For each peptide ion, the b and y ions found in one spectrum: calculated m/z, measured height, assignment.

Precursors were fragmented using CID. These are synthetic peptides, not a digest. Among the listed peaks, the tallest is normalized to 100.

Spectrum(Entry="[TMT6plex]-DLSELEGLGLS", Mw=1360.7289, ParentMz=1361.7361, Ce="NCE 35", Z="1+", ions=[
    (458.281, 7, "b2"),
    (545.313, 11, "b3"),
    (674.356, 44, "b4"),
    (688.388, 1, "y7"),
    (787.440, 42, "b5"),
    (916.482, 74, "b6"),
    (973.504, 85, "b7"),
    (1086.588, 92, "b8"),
    (1143.609, 100, "b9"),
    (1256.694, 81, "b10")
])

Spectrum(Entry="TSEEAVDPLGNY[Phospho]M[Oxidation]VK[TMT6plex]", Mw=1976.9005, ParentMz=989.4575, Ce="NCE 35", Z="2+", ions=[
    (318.130, 2, "b3"),
    (376.276, 17, "y1"),
    (447.172, 4, "b4"),
    (475.344, 3, "y2"),
    (518.209, 9, "b5"),
    (617.278, 17, "b6"),
    (622.380, 2, "y3"),
    (623.809, 20, "y8²⁺"),
    (681.322, 11, "y9²⁺"),
    (730.857, 6, "y10²⁺"),
    (732.305, 26, "b7"),
    (766.375, 8, "y11²⁺"),
    (829.357, 2, "b8"),
    (830.896, 8, "y12²⁺"),
    (865.409, 12, "y4"),
    (895.418, 13, "y13²⁺"),
    (938.934, 7, "y14²⁺"),
    (942.441, 30, "b9"),
    (999.463, 1, "b10"),
    (1036.474, 55, "y6"),
    (1113.506, 4, "b11"),
    (1149.558, 14, "y7"),
    (1246.610, 100, "y8"),
    (1356.536, 2, "b12"),
    (1361.637, 51, "y9"),
    (1460.706, 7, "y10"),
    (1503.571, 2, "b13"),
    (1531.743, 3, "y11"),
    (1602.639, 12, "b14"),
    (1660.786, 2, "y12")
])

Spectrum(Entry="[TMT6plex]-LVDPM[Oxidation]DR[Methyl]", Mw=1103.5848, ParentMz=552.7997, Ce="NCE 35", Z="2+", ions=[
    (189.135, 15, "y1"),
    (304.162, 2, "y2"),
    (343.254, 24, "b1"),
    (442.323, 22, "b2"),
    (548.250, 10, "y4"),
    (557.350, 100, "b3"),
    (654.402, 1, "b4"),
    (663.277, 2, "y5"),
    (762.345, 4, "y6"),
    (801.438, 3, "b5"),
    (916.465, 16, "b6")
])

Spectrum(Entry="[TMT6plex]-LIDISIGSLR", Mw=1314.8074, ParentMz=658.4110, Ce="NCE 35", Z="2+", ions=[
    (288.203, 1, "y2"),
    (316.690, 1, "y6²⁺"),
    (343.254, 20, "b1"),
    (432.257, 3, "y4"),
    (456.338, 11, "b2"),
    (545.341, 3, "y5"),
    (571.365, 99, "b3"),
    (632.373, 9, "y6"),
    (684.449, 8, "b4"),
    (745.457, 100, "y7"),
    (771.481, 15, "b5"),
    (860.484, 19, "y8"),
    (884.565, 5, "b6"),
    (941.587, 7, "b7"),
    (973.568, 26, "y9"),
    (1028.619, 7, "b8"),
    (1141.703, 4, "b9")
])

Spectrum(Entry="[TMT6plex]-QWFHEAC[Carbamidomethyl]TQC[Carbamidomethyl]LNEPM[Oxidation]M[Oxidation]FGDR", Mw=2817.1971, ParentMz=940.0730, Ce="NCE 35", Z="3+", ions=[
    (347.167, 5, "y3"),
    (358.229, 2, "b1"),
    (414.721, 5, "b4²⁺"),
    (443.183, 2, "y7²⁺"),
    (479.243, 14, "b5²⁺"),
    (494.236, 6, "y4"),
    (514.761, 22, "b6²⁺"),
    (544.308, 5, "b2"),
    (594.777, 12, "b7²⁺"),
    (641.271, 3, "y5"),
    (645.300, 8, "b8²⁺"),
    (691.377, 14, "b3"),
    (701.283, 2, "y11²⁺"),
    (709.330, 27, "b9²⁺"),
    (765.313, 1, "y12²⁺"),
    (788.307, 3, "y6"),
    (789.345, 37, "b10²⁺"),
    (815.837, 1, "y13²⁺"),
    (828.435, 14, "b4"),
    (845.887, 31, "b11²⁺"),
    (885.359, 66, "y7"),
    (895.852, 5, "y14²⁺"),
    (902.908, 58, "b12²⁺"),
    (957.478, 12, "b5"),
    (967.430, 100, "b13²⁺"),
    (995.892, 7, "y16²⁺"),
    (1014.402, 16, "y8"),
    (1015.956, 8, "b14²⁺"),
    (1028.515, 13, "b6"),
    (1064.421, 13, "y17²⁺"),
    (1089.474, 7, "b15²⁺"),
    (1128.445, 28, "y9"),
    (1162.992, 7, "b16²⁺"),
    (1188.546, 7, "b7"),
    (1236.526, 6, "b17²⁺"),
    (1241.529, 10, "y10"),
    (1265.036, 1, "b18²⁺"),
    (1289.594, 3, "b8"),
    (1322.550, 9, "b19²⁺"),
    (1401.560, 10, "y11"),
    (1417.652, 6, "b9"),
    (1529.618, 2, "y12"),
    (1630.666, 2, "y13"),
    (1933.852, 2, "b13")
])